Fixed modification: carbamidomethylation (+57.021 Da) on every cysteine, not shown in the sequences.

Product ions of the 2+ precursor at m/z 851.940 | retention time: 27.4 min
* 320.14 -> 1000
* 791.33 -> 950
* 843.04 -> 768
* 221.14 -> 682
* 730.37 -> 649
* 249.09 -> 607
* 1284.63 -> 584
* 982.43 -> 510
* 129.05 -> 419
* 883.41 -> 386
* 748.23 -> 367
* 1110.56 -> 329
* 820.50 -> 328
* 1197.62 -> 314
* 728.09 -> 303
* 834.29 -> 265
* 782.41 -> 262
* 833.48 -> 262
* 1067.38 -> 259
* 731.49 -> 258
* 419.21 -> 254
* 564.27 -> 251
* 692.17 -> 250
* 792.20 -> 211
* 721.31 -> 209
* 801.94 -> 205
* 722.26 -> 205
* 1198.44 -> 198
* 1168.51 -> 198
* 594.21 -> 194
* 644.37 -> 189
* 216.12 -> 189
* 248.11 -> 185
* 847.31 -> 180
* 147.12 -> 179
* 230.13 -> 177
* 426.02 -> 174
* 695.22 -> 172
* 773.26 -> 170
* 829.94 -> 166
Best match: TFAVSSKVTSMSTQTK
Estimated confidence: confident, 99%
Not ruled out: none
Modified residues: none
Monoisotopic mass: 1701.8607 Da
Intensity explained: 60%
Source protein: Charged multivesicular body protein 2B (CHMP2B, A0A8D1YKV7)
Species: Sus scrofa
Fragment assignments: 320.14 (b3), 843.04 (prec-H2O++), 221.14 (a2), 249.09 (b2), 1284.63 (y12), 982.43 (y9), 129.05 (y1-H2O), 883.41 (y8), 1110.56 (y10), 820.50 (b8), 1197.62 (y11), 728.09 (y14++), 782.41 (y7), 419.21 (b4), 564.27 (y5), 721.31 (b7), 1198.44 (y11 isotope), 248.11 (y2), 147.12 (y1), 230.13 (y2-H2O), 695.22 (y6)

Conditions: Sample: Sus scrofa domesticus. Conditions of this sample: strain: Duroc; material: seminal plasma extracellular vesicles; method: nano-LC C18, Orbitrap Fusion Lumos, positive mode, data-dependent acquisition. Digested with trypsin. The method of fragmentation was HCD. Fragment tolerance: 0.5 m/z.